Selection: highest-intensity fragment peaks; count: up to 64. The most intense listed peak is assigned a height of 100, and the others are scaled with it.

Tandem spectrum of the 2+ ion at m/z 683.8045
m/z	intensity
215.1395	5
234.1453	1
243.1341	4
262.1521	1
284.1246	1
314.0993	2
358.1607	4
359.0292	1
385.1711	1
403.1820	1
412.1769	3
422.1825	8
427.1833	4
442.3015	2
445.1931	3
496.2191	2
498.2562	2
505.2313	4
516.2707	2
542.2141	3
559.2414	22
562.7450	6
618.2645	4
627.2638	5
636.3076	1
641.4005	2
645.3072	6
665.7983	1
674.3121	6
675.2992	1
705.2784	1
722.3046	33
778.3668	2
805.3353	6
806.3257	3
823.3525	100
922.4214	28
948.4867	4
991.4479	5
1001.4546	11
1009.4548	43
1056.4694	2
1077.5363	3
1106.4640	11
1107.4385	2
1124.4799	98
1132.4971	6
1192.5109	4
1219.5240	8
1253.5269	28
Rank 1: LEDSVTYHC[+57.0215]SR
Chance of being right: 99%
Modifications: carbamidomethylation on C9; Formula: C56H87N17O21S; Precursor mass error: -2.8 ppm; Cleavages seen: 9 of 10; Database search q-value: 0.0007; Protein match: Complement factor B (CFB, P00751); Location: 183-193; Species: Homo sapiens; Neutral mass: 1365.594 Da
Fragment assignments:
| m/z | ion |
|---|---|
| 262.1521 | y2 |
| 422.1825 | y3 |
| 559.2414 | y4 |
| 722.3046 | y5 |
| 823.3525 | y6 |
| 412.1769 | y6^2 |
| 922.4214 | y7 |
| 1009.4548 | y8 |
| 505.2313 | y8^2 |
| 1124.4799 | y9 |
| 562.7450 | y9^2 |
| 1253.5269 | y10 |
| 627.2638 | y10^2 |
| 243.1341 | b2 |
| 358.1607 | b3 |
| 445.1931 | b4 |
| 645.3072 | b6 |
| 542.2141 | y4-17 |
| 705.2784 | y5-17 |
| 805.3353 | y6-18 |
| 806.3257 | y6-17 |
| 991.4479 | y8-18 |
| 496.2191 | y8-18^2 |
| 1106.4640 | y9-18 |
| 618.2645 | y10-18^2 |
| 427.1833 | b4-18 |
| 215.1395 | a2 |
| 675.2992 | precursor-17^2 |
| 403.1820 | internal-DSVT |

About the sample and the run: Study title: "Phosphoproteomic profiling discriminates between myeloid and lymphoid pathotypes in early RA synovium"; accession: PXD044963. The sample material stems from Homo sapiens. Conditions of this sample: material: synovial tissue biopsy; clinical group: rheumatoid arthritis, lymphoid pathotype; treatment: none (treatment-naive); extract: total proteome. The proteins had been digested by trypsin. Mass spectrometer: Q Exactive.